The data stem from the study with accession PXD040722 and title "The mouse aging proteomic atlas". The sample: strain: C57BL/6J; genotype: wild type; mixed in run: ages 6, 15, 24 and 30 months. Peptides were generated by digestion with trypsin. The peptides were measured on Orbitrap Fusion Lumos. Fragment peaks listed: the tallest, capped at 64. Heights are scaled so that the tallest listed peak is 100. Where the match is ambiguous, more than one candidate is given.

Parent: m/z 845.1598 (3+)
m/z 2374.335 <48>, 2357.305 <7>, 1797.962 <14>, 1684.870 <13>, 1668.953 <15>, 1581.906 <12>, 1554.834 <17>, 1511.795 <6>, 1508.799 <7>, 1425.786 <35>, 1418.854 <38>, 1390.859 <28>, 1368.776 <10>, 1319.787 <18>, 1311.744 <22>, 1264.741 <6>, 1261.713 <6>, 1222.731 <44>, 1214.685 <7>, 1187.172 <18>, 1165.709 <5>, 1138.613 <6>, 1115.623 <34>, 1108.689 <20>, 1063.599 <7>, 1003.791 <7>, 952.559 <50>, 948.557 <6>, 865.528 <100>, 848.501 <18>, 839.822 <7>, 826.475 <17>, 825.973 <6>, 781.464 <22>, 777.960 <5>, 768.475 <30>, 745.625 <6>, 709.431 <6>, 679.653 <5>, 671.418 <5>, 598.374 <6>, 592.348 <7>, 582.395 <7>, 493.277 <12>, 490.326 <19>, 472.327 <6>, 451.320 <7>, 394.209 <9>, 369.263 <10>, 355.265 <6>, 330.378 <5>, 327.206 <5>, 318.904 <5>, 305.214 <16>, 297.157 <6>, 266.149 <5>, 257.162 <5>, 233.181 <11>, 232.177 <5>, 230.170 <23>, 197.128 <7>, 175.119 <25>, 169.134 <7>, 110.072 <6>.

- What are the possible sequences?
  {"(tmtpro)-K(tmtpro)LEEGGPVYSPPAQVVVR": 0.99}

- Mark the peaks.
  y1 +R = 175.119 | y4 +VVV = 472.327 | y6 +AQ = 671.418 | y7 +P = 768.475 | y8 +P = 865.528 | y9 +S = 952.559 | y10 +Y = 1115.623 | y11 +V = 1214.685 | y12 +P = 1311.744 | y13 +G = 1368.776 | y14 +G = 1425.786 | y15 +E = 1554.834 | b1++ +(tmtpro)-K(tmtpro) = 369.263 | b3++ +LE = 490.326 | b4 +E = 1108.689 | b5 +G = 1165.709 | b6 +G = 1222.731 | b7 +P = 1319.787 | b8 +V = 1418.854 | b9 +Y = 1581.906 | b10 +S = 1668.953 | y2-NH3 = 257.162 | y8-NH3 = 848.501 | b10-H2O++ = 825.973 | a8 = 1390.859 | PV-CO internal = 169.134 | PV internal = 197.128 | PPA internal = 266.149 | PAQ internal = 297.157 | PPAQ internal = 394.209 | PPAQV internal = 493.277 | PPAQVV internal = 592.348 | tag ion = 305.214

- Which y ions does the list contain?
  y1, y4, y6, y7, y8, y9, y10, y11, y12, y13, y14 and y15.

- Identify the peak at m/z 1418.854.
  m/z 1418.854 = b8; the first 8 residues (KLEEGGPV), charge 1+.

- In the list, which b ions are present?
  b1, b3, b4, b5, b6, b7, b8, b9 and b10.